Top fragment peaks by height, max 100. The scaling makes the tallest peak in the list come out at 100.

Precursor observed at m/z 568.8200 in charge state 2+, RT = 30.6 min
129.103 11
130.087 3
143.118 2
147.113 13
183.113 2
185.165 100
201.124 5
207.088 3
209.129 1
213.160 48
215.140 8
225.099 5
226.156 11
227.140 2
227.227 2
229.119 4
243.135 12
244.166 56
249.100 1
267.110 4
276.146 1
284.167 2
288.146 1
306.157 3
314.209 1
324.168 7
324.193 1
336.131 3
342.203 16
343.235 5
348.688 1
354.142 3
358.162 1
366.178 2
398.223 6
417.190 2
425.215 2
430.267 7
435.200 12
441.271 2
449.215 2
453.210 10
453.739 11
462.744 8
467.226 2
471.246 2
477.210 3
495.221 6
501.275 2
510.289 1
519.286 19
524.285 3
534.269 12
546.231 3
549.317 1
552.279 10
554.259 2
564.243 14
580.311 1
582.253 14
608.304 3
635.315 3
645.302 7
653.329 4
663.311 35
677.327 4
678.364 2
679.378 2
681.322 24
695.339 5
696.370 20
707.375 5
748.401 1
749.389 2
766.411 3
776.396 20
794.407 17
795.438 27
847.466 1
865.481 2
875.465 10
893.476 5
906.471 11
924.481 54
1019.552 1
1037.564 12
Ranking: {"VLEVEHSVPK": "99%"}
Theoretical neutral mass: 1135.6237 Da | Error: +1.5 ppm | Cleavages seen: 9 of 9 | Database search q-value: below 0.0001 | Protein: Insulin-like growth factor 2 mRNA-binding protein 3 (igf2bp3, Q9PW80)
Peak labels: 185.17 a(2) | 244.17 y(2) | 924.48 y(8) | 213.16 b(2) | 795.44 y(7) | 696.37 y(6) | 776.40 b(7)-18 | 519.29 y(9)^2 | 794.41 b(7) | 342.20 b(3) | 147.11 y(1) | 243.14 int(LE) | 1037.56 y(9) | 226.16 y(2)-18 | 129.10 y(1)-18 | 906.47 y(8)-18 | 453.74 y(8)-18^2 | 453.21 int(VEHS) | 875.47 b(8)-18 | 215.14 int(LE-28) | 462.74 y(8)^2 | 430.27 y(4) | 324.17 int(HSV) | 398.22 y(7)^2 | 495.22 int(EVEH) | 225.10 int(HS) | 707.38 b(6) | 893.48 b(8) | 201.12 int(EV-28) | 343.24 y(3) | 267.11 int(EH) | 229.12 int(EV) | 130.09 y(1)-17 | 354.14 int(EHS) | 306.16 int(HSV-18) | 766.41 a(7) | 336.13 int(EHS-18) | 207.09 int(HS-18) | 471.25 int(LEVE) | 366.18 int(VEH) | 678.36 y(6)-18 | 679.38 a(6) | 865.48 a(8) | 441.27 b(4) | 284.17 y(5)^2 | 227.14 y(2)-17 | 549.32 y(5)-18 | 314.21 a(3) | 324.19 b(3)-18 | 249.10 int(EH-18) | 1019.55 y(9)-18 | 358.16 int(EVE) | 348.69 y(6)^2

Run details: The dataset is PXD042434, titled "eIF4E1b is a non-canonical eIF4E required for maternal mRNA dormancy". The sample under study is from Danio rerio. Proteolytic enzyme: trypsin. Fragmentation was carried out by HCD.